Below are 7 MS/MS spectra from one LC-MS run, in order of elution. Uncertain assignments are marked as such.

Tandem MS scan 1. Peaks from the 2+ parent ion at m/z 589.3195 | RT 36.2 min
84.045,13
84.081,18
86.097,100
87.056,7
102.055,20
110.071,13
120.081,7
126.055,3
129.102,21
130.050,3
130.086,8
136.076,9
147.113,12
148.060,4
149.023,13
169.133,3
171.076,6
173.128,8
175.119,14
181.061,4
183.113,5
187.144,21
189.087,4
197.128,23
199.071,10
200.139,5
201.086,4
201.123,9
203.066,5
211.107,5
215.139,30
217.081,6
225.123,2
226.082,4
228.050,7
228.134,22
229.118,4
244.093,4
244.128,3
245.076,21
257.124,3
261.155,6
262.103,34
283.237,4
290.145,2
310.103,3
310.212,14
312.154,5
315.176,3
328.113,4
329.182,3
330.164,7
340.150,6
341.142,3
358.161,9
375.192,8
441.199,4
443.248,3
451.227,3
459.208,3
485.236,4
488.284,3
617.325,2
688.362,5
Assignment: not identified

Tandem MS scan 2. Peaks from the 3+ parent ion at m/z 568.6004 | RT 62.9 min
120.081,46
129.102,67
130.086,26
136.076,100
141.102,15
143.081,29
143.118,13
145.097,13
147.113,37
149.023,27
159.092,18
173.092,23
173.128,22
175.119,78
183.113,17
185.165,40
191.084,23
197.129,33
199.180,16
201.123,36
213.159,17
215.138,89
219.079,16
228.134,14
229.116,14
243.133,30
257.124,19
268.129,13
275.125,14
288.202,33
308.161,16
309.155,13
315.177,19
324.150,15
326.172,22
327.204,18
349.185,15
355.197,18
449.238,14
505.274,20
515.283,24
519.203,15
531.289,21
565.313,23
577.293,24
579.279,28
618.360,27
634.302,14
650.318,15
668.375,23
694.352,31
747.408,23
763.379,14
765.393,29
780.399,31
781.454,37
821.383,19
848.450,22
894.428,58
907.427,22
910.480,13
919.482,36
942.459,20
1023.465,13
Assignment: VIVC(cam)EC(cam)YPDNLGHK
How sure: 0.55
Assigned peaks: 129.10 y1-H2O | 130.09 y1-NH3 | 136.08 immonium Y | 147.11 y1 | 185.17 a2 | 213.16 b2 | 763.38 y7-NH3 | 780.40 y7

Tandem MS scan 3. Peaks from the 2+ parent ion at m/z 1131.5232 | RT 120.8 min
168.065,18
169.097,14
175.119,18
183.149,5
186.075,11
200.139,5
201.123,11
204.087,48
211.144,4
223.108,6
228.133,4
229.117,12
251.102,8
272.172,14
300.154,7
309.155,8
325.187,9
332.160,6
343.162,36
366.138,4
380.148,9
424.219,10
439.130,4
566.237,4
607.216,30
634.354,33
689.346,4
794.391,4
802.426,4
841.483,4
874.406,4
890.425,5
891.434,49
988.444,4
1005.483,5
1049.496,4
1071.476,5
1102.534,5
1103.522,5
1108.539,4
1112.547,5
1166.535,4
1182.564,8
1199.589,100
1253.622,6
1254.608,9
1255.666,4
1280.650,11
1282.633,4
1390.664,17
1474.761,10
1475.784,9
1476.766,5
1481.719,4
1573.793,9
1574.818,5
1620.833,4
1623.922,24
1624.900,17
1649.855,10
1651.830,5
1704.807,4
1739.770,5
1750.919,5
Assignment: no confident match

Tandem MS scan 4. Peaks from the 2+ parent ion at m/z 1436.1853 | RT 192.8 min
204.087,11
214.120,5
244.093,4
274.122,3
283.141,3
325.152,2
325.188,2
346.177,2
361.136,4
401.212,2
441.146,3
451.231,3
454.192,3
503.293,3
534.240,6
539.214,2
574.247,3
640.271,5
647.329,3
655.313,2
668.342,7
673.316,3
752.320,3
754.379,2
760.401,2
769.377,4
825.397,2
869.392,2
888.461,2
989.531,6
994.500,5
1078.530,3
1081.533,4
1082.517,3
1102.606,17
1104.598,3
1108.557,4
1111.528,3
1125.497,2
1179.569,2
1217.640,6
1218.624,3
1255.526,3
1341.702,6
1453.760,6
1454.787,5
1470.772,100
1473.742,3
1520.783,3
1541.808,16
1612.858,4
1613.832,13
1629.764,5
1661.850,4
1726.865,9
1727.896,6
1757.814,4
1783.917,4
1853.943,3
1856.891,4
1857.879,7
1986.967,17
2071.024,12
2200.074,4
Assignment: unassigned

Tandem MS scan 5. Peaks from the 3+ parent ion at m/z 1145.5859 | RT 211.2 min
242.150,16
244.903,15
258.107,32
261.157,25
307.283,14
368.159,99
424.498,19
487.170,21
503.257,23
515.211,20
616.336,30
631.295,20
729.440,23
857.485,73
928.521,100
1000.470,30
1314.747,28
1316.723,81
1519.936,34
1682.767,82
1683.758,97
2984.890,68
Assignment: unassigned

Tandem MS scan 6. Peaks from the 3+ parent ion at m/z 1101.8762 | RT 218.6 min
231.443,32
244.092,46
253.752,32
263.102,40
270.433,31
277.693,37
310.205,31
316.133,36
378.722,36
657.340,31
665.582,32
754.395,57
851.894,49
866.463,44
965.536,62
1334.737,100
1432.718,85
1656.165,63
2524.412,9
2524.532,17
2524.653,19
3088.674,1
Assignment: unassigned

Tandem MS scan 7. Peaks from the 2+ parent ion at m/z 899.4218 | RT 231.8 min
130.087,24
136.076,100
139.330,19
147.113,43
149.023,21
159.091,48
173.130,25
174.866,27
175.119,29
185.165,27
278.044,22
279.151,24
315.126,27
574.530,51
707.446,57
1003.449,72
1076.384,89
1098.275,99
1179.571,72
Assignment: unassigned

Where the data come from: Taxon: Schistosoma mansoni. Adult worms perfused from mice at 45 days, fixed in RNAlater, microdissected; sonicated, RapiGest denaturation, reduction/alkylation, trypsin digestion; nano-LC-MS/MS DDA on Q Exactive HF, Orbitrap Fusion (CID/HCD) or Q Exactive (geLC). The sample: material: male posterior third (back end); time: adult, 45 days after mouse infection; sex: male. Protease used: trypsin.